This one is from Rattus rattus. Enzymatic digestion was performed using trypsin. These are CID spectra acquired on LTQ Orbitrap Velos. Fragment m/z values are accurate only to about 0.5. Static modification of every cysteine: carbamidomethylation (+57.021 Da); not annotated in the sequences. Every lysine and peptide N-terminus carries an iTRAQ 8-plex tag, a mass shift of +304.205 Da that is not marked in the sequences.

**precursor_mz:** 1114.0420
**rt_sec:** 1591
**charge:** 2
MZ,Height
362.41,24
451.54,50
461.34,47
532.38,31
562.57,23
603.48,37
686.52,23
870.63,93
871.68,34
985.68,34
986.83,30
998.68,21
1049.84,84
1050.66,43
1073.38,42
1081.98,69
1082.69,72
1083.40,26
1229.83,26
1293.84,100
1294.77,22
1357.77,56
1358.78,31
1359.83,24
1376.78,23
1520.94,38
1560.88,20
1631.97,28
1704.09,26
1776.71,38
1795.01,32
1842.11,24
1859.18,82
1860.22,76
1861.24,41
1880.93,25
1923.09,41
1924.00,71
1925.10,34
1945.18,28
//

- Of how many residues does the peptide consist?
  Residue count: 14.

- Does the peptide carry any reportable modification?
  Yes, the peptide is modified: oxidation on M5 and oxidation on M7.

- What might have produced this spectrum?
  GVAAM[Oxidation]TM[Oxidation]DEDYQQK, almost certain, 99%

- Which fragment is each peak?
  362.41: b1 | 451.54: y1 | 461.34: b2 | 532.38: b3 | 562.57: y2-17 | 603.48: b4 | 870.63: y4 | 871.68: y4 iso1 | 985.68: y5 | 998.68: b7 | 1229.83: y7 | 1357.77: b10 | 1358.78: b10 iso1 | 1376.78: y8 | 1520.94: b11 | 1631.97: b12-17 | 1776.71: b13

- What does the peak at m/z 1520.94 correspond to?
  At m/z 1520.94: b11, corresponding to the first 11 residues (GVAAMTMDEDY), charge 1+.